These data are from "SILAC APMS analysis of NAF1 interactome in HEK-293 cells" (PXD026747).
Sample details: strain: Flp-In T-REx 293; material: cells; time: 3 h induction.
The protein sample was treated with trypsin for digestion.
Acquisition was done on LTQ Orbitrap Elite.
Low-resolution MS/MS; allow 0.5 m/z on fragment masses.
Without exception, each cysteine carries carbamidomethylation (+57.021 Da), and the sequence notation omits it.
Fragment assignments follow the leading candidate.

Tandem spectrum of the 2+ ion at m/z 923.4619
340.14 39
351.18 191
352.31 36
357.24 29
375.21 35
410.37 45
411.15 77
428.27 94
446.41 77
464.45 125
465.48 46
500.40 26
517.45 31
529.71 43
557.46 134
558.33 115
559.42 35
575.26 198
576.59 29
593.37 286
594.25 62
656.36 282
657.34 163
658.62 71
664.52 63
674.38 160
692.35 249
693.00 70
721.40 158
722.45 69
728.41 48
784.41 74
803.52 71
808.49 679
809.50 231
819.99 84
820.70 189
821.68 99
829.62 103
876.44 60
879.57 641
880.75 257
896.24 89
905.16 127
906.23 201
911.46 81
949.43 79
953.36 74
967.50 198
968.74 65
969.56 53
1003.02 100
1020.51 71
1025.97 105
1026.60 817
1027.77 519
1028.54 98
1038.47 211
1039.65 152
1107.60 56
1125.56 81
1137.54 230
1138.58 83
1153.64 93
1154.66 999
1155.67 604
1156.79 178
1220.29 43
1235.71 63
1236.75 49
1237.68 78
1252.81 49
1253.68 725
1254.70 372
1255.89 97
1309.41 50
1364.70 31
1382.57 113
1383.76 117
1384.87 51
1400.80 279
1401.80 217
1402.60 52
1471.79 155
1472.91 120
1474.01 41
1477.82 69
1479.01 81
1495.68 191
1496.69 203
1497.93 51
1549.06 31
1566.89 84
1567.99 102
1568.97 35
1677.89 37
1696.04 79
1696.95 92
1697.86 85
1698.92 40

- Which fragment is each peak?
  351.18,y3
464.45,y4
721.40,y6
808.49,y7
879.57,y8
1026.60,y9
1154.66,y10
1253.68,y11
1400.80,y12
1471.79,y13
829.62,y15^2+
375.21,b4
692.35,b7
967.50,b9
1038.47,b10
1125.56,b11
1382.57,b13
1495.68,b14
1566.89,b15
1383.76,y12-NH3
357.24,b4-H2O
428.27,b5-H2O
575.26,b6-H2O
674.38,b7-H2O
803.52,b8-NH3
949.43,b9-H2O
1020.51,b10-H2O
1107.60,b11-H2O
1364.70,b13-H2O
1477.82,b14-H2O
1677.89,b16-H2O
664.52,a7
593.37,y5 or b6
352.31,y3 iso1
465.48,y4 iso1
722.45,y6 iso1
809.50,y7 iso1
880.75,y8 iso1
1027.77,y9 iso1
1039.65,b10 iso1
1155.67,y10 iso1
1254.70,y11 iso1
1384.87,y12-NH3 iso1
1401.80,y12 iso1
1472.91,y13 iso1
1496.69,b14 iso1
1567.99,b15 iso1

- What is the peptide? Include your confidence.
  STGEAFVQFASQEIAEK(+4) (prob. 99%)